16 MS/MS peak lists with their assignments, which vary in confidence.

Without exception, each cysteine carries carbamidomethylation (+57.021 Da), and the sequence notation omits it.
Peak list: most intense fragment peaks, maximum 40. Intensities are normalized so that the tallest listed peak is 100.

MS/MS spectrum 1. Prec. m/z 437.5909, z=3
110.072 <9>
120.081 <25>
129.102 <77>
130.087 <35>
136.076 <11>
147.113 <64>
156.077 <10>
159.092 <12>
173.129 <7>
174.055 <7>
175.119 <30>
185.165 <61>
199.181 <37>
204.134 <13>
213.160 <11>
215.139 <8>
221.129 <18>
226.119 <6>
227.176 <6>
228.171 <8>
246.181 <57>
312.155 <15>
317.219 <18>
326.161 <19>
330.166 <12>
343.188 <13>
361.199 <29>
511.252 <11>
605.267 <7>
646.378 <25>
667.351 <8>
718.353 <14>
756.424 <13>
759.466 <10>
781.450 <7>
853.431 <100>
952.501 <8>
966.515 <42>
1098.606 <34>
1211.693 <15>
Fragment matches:
mz,ion
129.102,y1-H2O
130.087,y1-NH3
147.113,y1
159.092,imm. W
185.165,a2
213.160,b2
228.171,y2-H2O
246.181,y2
511.252,int. PQLGD
756.424,y7
1098.606,y9
1211.693,y10
Proposed peptide: VLWRPQLGDVK - 0.90
Mass error: +0.2 ppm
Share of listed intensity explained: 44%
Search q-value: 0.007
Organism: Spodoptera frugiperda
Residues whose order the peaks leave open: W3-R4, P5-D9

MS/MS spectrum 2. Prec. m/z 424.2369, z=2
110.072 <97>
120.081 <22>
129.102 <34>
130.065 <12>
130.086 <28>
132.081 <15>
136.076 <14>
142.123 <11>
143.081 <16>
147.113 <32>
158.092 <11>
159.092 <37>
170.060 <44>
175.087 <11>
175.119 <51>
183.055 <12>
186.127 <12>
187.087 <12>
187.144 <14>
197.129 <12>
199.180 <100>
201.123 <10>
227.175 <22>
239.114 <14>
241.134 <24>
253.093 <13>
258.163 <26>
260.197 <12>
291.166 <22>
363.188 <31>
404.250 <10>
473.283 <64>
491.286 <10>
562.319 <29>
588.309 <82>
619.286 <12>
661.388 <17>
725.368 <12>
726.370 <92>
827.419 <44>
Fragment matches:
mz,ion
129.102,y1-H2O
130.086,y1-NH3
147.113,y1
159.092,imm. W
258.163,a2
291.166,y3
404.250,y4
491.286,y5
562.319,y6
661.388,y7
Proposed peptide: WVASLGSK - 0.98
Mass error: -0.8 ppm
Share of listed intensity explained: 21%
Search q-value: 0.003
Residues whose order the peaks leave open: G6-S7

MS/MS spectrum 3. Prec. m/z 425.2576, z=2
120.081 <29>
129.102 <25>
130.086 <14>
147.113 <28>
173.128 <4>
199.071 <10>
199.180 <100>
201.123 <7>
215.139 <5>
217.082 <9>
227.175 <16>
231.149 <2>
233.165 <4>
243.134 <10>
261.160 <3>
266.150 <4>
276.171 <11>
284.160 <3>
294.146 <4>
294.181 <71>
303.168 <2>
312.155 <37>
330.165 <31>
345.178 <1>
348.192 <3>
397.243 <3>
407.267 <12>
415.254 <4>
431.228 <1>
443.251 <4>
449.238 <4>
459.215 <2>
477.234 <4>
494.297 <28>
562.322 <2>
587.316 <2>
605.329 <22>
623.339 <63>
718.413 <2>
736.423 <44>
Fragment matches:
mz,ion
120.081,imm. F
129.102,y1-H2O
130.086,y1-NH3
147.113,y1
173.128,int. SL-CO
199.071,int. ES-H2O
199.180,a2
201.123,int. SL
215.139,int. LE-CO
217.082,int. ES
227.175,b2
233.165,int. LF-CO
243.134,int. LE
261.160,int. LF
276.171,y2-H2O
294.181,y2
303.168,y5-H2O^2+
312.155,int. LES-H2O
330.165,int. LES
348.192,int. SLF
407.267,y3
415.254,a4
443.251,b4
477.234,int. ESLF
494.297,y4
605.329,y5-H2O
623.339,y5
718.413,y6-H2O
736.423,y6
Proposed peptide: LLESLFK - 0.95
Mass error: -0.1 ppm
Share of listed intensity explained: 95%
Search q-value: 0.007
Residues whose order the peaks leave open: none

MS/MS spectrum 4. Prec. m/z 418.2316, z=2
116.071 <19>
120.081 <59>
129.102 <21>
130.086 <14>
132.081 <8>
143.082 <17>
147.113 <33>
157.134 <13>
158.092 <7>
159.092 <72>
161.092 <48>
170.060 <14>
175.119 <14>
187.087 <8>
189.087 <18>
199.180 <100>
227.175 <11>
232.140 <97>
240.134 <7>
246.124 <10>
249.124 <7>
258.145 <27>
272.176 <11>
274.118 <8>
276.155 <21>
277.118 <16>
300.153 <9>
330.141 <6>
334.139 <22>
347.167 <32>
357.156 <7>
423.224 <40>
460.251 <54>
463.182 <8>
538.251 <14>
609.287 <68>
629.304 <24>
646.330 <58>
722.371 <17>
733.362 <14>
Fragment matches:
mz,ion
120.081,imm. F
129.102,y1-H2O
130.086,y1-NH3
147.113,y1
199.180,a2
227.175,b2
258.145,y2-H2O
276.155,y2
300.153,int. IAD
334.139,int. ADF
423.224,y3
463.182,int. ADFE
538.251,y4
609.287,y5
722.371,y6
Proposed peptide: LIADFEK - 0.50; or IIADFEK - 0.50
Mass alone cannot separate the I and L versions.

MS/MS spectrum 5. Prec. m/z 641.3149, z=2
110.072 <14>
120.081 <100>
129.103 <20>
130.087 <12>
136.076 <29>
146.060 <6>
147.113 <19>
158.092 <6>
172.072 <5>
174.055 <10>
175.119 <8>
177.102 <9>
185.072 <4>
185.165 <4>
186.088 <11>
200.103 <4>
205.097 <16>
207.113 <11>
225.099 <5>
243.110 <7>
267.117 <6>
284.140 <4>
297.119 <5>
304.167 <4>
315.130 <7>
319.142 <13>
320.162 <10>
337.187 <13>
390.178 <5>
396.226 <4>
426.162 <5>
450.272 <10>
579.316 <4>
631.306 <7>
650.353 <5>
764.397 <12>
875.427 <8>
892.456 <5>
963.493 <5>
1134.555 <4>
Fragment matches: nothing assigned
Proposed peptide: no reliable match

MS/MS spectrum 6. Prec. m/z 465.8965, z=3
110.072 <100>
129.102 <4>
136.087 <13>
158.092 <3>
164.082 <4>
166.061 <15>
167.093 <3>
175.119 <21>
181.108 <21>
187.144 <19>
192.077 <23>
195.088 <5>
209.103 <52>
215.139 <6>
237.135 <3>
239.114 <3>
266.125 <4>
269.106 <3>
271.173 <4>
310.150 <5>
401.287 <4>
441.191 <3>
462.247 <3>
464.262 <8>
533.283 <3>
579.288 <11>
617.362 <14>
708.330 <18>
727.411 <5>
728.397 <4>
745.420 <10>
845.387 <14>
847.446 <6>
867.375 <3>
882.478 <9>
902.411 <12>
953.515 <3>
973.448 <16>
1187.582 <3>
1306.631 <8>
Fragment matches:
mz,ion
110.072,imm. H
129.102,y1-H2O
167.093,a2
195.088,b2
239.114,y4-H2O^2+
266.125,b3
462.247,b5-H2O
533.283,b6-H2O
845.387,y7
Proposed peptide: HGATIANHVSCTK - 0.35; or other - 0.65

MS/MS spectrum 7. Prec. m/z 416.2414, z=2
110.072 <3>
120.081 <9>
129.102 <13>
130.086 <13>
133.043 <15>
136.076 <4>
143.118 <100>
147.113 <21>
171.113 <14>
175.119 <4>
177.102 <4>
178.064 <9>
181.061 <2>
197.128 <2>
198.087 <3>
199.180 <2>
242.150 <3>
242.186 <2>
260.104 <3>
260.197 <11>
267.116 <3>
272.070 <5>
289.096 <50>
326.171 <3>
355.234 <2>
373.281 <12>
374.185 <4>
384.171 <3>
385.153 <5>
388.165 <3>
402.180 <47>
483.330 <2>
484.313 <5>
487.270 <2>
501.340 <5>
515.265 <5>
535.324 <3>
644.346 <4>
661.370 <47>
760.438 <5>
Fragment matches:
mz,ion
129.102,y1-H2O
130.086,y1-NH3
133.043,imm. C(cam)
143.118,a2
147.113,y1
171.113,b2
242.150,int. QL
242.186,y2-H2O
260.104,int. VC
260.197,y2
289.096,int. CQ
355.234,int. QLL
373.281,y3
388.165,int. VCQ
402.180,int. CQL
483.330,y4-H2O
484.313,y4-NH3
501.340,y4
515.265,int. CQLL
644.346,y5-NH3
661.370,y5
760.438,y6
Proposed peptide: AVCQLLK - 0.90
Mass error: -0.2 ppm
Share of listed intensity explained: 84%
Residues whose order the peaks leave open: none

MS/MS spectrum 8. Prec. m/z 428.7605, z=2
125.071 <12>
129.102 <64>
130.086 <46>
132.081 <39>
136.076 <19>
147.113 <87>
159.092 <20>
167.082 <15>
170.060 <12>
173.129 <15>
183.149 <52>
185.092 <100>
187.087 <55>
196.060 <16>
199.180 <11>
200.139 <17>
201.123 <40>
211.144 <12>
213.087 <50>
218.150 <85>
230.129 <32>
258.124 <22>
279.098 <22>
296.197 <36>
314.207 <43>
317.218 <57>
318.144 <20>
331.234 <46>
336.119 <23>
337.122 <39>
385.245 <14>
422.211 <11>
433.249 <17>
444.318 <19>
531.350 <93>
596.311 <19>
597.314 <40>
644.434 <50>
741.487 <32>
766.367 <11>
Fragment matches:
mz,ion
129.102,y1-H2O
130.086,y1-NH3
147.113,y1
183.149,int. PI-CO
185.092,a2
200.139,y2-H2O
201.123,y2-NH3
211.144,int. PI
213.087,b2
218.150,y2
314.207,y3-NH3
331.234,y3
385.245,int. SLIA
444.318,y4
531.350,y5
644.434,y6
741.487,y7
Proposed peptide: DPISLIAK - 0.99
Mass error: -0.1 ppm
Share of listed intensity explained: 60%
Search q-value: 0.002
Residues whose order the peaks leave open: none

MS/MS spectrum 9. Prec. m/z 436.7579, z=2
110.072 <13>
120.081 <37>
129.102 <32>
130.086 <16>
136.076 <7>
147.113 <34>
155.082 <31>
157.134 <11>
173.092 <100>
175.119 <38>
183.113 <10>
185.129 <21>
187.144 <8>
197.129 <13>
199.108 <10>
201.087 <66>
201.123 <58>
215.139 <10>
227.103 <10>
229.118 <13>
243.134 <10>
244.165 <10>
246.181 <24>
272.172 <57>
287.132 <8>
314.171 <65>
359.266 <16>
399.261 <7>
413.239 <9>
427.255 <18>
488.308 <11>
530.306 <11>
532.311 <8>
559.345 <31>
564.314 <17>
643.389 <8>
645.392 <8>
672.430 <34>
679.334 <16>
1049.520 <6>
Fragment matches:
mz,ion
129.102,y1-H2O
130.086,y1-NH3
147.113,y1
157.134,int. LA-CO
173.092,a2
185.129,int. LA
201.087,b2
215.139,int. EL-CO
243.134,int. EL
246.181,y2
314.171,b3
359.266,y3
413.239,int. AELV
427.255,int. LAEL
488.308,y4
559.345,y5
672.430,y6
Proposed peptide: AELAELVK - 0.98
Mass error: -0.3 ppm
Share of listed intensity explained: 56%
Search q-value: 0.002
Residues whose order the peaks leave open: A1-E2

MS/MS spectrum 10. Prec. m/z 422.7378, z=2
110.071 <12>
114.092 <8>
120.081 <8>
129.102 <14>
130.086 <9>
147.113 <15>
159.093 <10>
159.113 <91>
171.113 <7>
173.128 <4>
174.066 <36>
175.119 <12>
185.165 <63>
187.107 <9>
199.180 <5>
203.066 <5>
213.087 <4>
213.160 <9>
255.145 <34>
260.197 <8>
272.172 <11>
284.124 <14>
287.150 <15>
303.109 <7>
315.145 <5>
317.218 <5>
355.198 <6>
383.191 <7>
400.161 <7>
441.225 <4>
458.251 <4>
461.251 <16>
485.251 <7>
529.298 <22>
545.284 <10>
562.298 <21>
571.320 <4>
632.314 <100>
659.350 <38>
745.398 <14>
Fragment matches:
mz,ion
159.093,imm. W
175.119,y1
185.165,a2
213.160,b2
255.145,y2-NH3
272.172,y2
441.225,y3-NH3
458.251,y3
545.284,y4
632.314,y5
745.398,y6
Proposed peptide: VISSWPR - 0.95
Mass error: +0.9 ppm
Share of listed intensity explained: 40%
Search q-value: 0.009
Residues whose order the peaks leave open: none

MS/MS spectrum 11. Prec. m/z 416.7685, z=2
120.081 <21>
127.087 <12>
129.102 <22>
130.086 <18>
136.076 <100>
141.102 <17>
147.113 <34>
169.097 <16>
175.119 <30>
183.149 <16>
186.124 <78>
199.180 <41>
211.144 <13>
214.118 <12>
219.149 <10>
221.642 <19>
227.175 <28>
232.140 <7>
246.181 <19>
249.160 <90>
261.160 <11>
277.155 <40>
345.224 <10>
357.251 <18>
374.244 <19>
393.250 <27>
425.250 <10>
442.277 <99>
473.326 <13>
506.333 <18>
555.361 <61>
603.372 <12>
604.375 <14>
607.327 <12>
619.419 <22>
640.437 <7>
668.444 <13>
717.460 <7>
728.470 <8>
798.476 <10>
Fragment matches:
mz,ion
120.081,imm. F
129.102,y1-H2O
130.086,y1-NH3
147.113,y1
186.124,a2
214.118,b2
246.181,y2
374.244,int. LIF
393.250,y3
506.333,y4
619.419,y5
Proposed peptide: NVLIFVK - 0.90
Mass error: +0.7 ppm
Share of listed intensity explained: 28%
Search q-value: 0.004
Residues whose order the peaks leave open: N1-V2

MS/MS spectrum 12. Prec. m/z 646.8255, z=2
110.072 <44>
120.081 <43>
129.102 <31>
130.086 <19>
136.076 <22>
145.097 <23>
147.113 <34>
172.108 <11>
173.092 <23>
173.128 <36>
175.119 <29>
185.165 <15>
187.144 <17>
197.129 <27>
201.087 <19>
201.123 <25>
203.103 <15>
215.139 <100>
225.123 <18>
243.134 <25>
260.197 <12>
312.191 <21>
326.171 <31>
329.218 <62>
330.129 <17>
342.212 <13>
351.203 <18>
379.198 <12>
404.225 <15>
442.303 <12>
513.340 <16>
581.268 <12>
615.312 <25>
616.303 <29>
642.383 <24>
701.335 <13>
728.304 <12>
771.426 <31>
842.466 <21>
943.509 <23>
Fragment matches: nothing assigned
Proposed peptide: none found

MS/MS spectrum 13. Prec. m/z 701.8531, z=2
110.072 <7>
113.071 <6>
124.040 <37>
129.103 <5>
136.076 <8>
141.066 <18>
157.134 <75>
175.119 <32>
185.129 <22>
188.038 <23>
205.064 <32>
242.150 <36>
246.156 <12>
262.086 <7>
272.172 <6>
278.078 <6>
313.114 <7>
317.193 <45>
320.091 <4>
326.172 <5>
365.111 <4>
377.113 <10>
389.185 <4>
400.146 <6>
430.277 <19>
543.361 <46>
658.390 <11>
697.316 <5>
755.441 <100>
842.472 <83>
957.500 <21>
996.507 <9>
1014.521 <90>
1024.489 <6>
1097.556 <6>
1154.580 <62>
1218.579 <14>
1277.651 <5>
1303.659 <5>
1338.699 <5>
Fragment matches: nothing assigned
Proposed peptide: none found

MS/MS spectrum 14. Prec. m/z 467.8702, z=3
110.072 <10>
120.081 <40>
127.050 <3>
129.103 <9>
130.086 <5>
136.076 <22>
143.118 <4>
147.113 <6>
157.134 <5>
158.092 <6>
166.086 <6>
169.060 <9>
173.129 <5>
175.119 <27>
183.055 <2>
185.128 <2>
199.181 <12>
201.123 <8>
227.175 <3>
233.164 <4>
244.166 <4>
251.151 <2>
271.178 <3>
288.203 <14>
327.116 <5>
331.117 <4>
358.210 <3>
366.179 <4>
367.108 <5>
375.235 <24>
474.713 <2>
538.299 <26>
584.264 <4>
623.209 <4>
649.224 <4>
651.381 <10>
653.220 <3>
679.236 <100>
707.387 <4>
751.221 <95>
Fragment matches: nothing assigned
Proposed peptide: no confident match

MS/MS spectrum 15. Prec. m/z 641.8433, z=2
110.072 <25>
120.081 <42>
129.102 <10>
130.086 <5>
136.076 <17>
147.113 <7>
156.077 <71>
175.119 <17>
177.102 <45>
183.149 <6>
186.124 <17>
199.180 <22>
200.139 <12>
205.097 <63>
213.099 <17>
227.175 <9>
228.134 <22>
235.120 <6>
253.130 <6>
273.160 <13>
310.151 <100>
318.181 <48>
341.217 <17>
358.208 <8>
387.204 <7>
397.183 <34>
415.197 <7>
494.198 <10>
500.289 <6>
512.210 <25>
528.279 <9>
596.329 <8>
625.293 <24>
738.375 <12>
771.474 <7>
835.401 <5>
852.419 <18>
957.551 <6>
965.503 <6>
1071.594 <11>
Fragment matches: nothing assigned
Proposed peptide: unassigned

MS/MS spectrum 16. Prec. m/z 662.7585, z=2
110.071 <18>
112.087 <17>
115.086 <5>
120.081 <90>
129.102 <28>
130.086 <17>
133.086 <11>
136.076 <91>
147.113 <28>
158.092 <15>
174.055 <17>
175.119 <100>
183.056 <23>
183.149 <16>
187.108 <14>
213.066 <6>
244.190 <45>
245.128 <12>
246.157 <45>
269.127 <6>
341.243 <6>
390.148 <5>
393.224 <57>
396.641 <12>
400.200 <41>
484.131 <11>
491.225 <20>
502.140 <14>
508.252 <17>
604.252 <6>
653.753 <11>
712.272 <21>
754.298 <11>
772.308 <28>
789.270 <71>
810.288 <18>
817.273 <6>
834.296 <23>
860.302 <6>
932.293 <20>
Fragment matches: nothing assigned
Proposed peptide: no reliable match

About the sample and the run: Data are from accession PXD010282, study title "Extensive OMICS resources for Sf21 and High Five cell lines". The study's record names Spodoptera frugiperda and Trichoplusia ni. Digest: trypsin. Fragment m/z values are singly charged equivalents where a charge could be assigned, and as recorded otherwise.